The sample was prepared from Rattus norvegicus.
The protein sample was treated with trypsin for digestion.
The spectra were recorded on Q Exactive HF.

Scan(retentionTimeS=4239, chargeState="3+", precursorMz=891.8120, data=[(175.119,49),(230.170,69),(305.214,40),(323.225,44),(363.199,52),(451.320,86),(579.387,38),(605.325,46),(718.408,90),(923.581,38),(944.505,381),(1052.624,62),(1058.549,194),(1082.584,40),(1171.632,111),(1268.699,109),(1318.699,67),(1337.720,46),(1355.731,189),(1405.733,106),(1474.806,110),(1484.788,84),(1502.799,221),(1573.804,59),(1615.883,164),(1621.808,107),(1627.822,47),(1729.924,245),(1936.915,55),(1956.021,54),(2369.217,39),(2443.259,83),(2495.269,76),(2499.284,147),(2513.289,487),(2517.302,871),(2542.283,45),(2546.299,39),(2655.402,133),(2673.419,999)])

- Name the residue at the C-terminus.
  Arginine, symbol R.

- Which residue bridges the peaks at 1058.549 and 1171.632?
  The separation is 113.083, consistent with leucine or isoleucine (L/I) at residue mass 113.084.

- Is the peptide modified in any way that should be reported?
  Yes. Modification(s): a TMTpro tag on the N-terminus and a TMTpro tag on K1.

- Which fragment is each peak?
  175.119 y1, 363.199 y3, 605.325 y5, 718.408 y6, 944.505 y8, 1058.549 y9, 1171.632 y10, 1318.699 y11, 1405.733 y12, 1621.808 y14, 1936.915 y17, 923.581 b3, 1052.624 b4, 1268.699 b6, 1355.731 b7, 1502.799 b8, 1615.883 b9, 1729.924 b10, 1956.021 b12, 1337.720 b7-H2O, 1484.788 b8-H2O, 1082.584 b14-H2O++, 1474.806 a8, 2673.419 precursor, 305.214 whole tag

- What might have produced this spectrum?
    (+304.21)-K(+304.21)GEESESFLNPELLETSR - very high, 99%

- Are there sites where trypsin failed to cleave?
  Count: 1. Location: after K1.

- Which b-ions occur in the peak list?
  b3, b4, b6, b7, b8, b9, b10 and b12.

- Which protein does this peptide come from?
  RB binding protein 6, ubiquitin ligase (Rbbp6, A0ABK0LEQ4), residues 980 to 997.